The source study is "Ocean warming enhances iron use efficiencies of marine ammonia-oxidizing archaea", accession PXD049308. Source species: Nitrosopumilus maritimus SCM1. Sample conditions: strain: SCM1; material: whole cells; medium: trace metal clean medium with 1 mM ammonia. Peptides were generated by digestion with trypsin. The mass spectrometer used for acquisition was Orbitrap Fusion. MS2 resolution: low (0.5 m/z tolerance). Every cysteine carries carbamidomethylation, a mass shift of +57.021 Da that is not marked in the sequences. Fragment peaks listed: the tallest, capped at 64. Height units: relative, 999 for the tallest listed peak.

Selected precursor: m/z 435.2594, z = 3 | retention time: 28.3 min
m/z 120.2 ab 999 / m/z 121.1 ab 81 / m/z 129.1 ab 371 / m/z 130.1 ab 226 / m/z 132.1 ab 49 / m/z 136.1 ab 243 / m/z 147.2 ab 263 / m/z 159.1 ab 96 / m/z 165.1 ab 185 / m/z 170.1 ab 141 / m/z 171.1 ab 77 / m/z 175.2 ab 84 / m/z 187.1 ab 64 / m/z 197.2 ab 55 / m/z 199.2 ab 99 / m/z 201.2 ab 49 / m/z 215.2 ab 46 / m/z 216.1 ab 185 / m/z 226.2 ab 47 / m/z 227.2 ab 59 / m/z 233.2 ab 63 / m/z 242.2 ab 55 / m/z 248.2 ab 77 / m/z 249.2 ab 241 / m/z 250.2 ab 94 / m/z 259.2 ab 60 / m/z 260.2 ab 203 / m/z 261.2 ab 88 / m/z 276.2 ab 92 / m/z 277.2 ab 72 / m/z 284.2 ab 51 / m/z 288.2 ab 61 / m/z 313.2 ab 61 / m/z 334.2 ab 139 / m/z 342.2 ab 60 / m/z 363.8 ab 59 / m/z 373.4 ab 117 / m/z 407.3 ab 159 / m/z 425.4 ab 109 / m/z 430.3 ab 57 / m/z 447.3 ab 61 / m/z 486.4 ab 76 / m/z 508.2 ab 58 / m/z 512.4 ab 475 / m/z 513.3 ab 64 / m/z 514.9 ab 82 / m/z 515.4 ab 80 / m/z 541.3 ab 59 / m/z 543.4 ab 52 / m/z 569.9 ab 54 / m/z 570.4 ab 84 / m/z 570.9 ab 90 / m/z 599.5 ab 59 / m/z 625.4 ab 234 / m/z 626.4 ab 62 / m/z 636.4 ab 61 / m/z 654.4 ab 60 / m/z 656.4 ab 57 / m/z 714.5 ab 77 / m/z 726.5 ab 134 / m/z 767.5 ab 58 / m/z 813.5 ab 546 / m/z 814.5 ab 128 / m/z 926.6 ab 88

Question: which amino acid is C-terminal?
Lysine (K)

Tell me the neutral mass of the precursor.
Neutral mass = 3 × (m/z − 1.00728) = 1302.756 Da.

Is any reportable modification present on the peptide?
No.

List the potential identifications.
{"FQADKDLIILK": "99%"}

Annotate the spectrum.
120.2 imm. F, 129.1 y1-18, 147.2 y1, 248.2 a2, 259.2 b2-17, 260.2 y2, 276.2 b2, 373.4 y3, 486.4 y4, 514.9 y9(2+), 599.5 y5, 714.5 y6

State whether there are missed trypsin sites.
1 altogether: after K5.

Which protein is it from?
Anhydromevalonate phosphate decarboxylase (Nmar_1597, A9A615), residues 379 to 389.

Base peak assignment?
The signal at m/z 120.2 corresponds to imm. F, namely the immonium ion of phenylalanine.

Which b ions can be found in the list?
b2.